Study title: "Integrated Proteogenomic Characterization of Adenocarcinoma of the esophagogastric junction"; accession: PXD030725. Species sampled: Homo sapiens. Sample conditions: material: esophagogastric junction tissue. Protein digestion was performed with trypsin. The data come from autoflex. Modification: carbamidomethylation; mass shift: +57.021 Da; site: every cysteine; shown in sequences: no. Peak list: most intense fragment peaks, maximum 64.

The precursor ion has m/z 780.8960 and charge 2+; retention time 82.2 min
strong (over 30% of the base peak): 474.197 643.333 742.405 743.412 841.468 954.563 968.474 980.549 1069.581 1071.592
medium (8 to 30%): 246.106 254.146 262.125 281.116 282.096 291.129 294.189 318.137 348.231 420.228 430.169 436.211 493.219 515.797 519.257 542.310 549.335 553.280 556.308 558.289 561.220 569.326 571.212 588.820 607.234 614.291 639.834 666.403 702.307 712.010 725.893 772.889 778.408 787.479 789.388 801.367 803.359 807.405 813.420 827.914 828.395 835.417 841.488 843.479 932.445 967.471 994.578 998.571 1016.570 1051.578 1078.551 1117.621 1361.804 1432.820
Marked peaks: 841.468 is y8; 643.333 is y6; 474.197 is b4-H2O; 1069.581 is y10; 742.405 is y7; 954.563 is y9; 702.307 is b6-H2O; 607.234 is b5; 1051.578 is y10-H2O; 556.308 is y5; 801.367 is b7-H2O
Rank 1: ENTFDLVVSSLSLH, 90%
Elemental formula: C69H109N17O24 | Monoisotopic mass: 1559.7831 Da | Mass error: -3.6 ppm | Share of listed intensity explained: 29% | Measured neutral mass: 1559.777 Da